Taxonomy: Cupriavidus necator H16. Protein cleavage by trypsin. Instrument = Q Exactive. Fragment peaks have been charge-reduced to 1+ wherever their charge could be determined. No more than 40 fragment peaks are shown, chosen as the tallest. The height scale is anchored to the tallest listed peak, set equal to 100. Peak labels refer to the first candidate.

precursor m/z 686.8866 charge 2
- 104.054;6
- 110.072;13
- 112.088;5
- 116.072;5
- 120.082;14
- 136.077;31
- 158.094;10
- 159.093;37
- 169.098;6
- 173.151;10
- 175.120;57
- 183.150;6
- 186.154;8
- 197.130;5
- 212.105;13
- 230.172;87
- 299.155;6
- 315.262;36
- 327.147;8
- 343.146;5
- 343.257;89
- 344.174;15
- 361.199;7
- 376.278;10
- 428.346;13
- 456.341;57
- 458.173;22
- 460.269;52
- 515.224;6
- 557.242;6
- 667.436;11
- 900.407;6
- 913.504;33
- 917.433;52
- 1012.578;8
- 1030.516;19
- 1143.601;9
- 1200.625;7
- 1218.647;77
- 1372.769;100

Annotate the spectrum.
175.120 y1 +R, 361.199 y2 +W, 460.269 y3 +V, 917.433 y7, 1030.516 y8 +I, 343.257 b1 +(+229.16)-L, 456.341 b2 +I, 667.436 b4 +PN, 913.504 b6 +MD, 1012.578 b7 +V, 158.094 y1-NH3, 344.174 y2-NH3, 900.407 y7-NH3, 315.262 a1, 428.346 a2, 1372.769 precursor, 212.105 int. PN, 343.146 int. PNM, 458.173 int. PNMD, 557.242 int. PNMDV, 104.054 Imm-M, 112.088 Imm-R-NH3, 159.093 Imm-W, 230.172 cleaved tag

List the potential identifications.
(+229.16)-LIPNMDVWR
ID confidence: 99%

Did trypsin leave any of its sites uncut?
No missed cleavages.

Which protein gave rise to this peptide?
Transketolase (tktA, Q0K6Z9), residues 496 to 504.

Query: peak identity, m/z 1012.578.
The identity of the m/z 1012.578 peak is b7: the first 7 residues (LIPNMDV), charge 1+.